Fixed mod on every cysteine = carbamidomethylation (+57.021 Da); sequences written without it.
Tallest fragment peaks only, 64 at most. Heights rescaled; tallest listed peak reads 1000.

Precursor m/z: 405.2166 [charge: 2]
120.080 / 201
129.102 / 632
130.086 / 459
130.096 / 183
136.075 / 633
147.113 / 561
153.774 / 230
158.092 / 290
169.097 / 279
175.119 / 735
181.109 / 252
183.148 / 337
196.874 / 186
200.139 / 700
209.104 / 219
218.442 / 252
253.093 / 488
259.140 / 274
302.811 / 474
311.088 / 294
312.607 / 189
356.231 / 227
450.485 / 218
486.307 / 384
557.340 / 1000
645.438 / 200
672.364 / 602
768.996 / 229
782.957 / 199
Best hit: HDAPITR
Estimated probability: 98%
Modified residues: none; Chemical formula: C34H56N12O11; Theoretical neutral mass: 808.4192 Da; Precursor error: -0.6 ppm; Share of listed intensity explained: 35%; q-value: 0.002; From protein: RNA polymerase-associated protein RapA (rapA, B4F2H6); Location: 46-52; Species: Proteus mirabilis; Observed mass: 808.419 Da; Residues whose order the peaks leave open: P4-T6
Ions assigned: y1 175.119, y4 486.307, y5 557.340, y6 672.364, b2 253.093, y1-NH3 158.092, y2-NH3 259.140

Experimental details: Species in the dataset: Candida albicans and Proteus mirabilis HI4320. Conditions of this sample: strain: HI4320; medium: KBM cell culture medium; treatment: none (unconditioned medium); time: 5 h. The digesting enzyme was trypsin. The peptides were measured on Q Exactive HF.